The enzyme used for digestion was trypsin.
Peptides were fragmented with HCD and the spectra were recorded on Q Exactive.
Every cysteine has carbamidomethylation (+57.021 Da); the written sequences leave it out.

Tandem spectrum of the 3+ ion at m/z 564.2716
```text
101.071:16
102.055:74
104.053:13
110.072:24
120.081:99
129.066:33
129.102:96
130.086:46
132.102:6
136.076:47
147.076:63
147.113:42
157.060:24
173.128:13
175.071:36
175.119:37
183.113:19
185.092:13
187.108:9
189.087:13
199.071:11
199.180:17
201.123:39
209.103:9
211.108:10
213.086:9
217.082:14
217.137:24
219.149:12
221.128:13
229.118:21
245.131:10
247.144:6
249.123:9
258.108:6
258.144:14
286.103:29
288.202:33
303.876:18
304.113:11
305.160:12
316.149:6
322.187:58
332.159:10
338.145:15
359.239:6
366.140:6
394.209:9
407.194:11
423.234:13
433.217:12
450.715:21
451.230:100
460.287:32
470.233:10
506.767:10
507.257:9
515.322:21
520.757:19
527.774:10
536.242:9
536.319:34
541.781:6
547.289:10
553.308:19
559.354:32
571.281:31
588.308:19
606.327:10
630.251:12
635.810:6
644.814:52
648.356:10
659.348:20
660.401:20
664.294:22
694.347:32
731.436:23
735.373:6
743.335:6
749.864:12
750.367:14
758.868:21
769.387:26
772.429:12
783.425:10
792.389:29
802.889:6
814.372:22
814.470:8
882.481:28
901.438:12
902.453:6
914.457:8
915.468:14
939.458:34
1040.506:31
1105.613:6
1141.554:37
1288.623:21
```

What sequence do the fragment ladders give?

The neutral mass calculated from the precursor m/z 564.2716 and charge 3+ is 1689.793 Da.

y series read C-terminus first; origin at water plus a proton (19.018):
y1 147.113: +128.095 = K
y3 407.194: +260.081 = a gap that could be E + M
y4 536.242: +129.048 = E
y5 664.294: +128.052 = Q
y6 792.389: +128.095 = K
y7 939.458: +147.069 = F
y8 1040.506: +101.048 = T
y9 1141.554: +101.048 = T
y10 1288.623: +147.069 = F
Whole peptide (MH+) minus the last y ion: 402.18 = residues not identified by this step

The b ladder begins at 1.007 (a proton) and is read from the N-terminus:
b2 175.071: +174.064 = maybe S + S
b3 304.113: +129.042 = E

Across the two ladders, b 304.113 to the complement of y 1288.623: 99.07 = V

Combined: {174.064}EVFTTFKQE{260.081}K. These steps give only the mass of each gap.

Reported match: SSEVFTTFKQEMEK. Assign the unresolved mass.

SS accounts for the 174.064 gap (calc. 174.064).
ME accounts for the 260.081 gap (calc. 260.083).
Total: 1689.792 Da calculated, 1689.793 Da from the precursor.

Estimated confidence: firm, 99%
Assignments: 101.07 [Imm-Q], 102.06 [Imm-E], 104.05 [Imm-M], 120.08 [Imm-F], 129.10 [y1-H2O], 130.09 [y1-NH3], 147.08 [a2], 147.11 [y1], 157.06 [b2-H2O], 175.07 [b2], 258.14 [y2-H2O], 286.10 [b3-H2O], 304.11 [b3], 316.15 [internal-SEV], 407.19 [y3], 470.23 [y7^2], 520.76 [y8^2], 536.24 [y4], 571.28 [y9^2], 635.81 [y10-H2O^2], 644.81 [y10^2], 664.29 [y5], 694.35 [y11^2], 749.86 [y12-H2O^2], 750.37 [y12-H2O^2 13C], 758.87 [y12^2], 792.39 [y6], 939.46 [y7], 1040.51 [y8], 1141.55 [y9], 1288.62 [y10]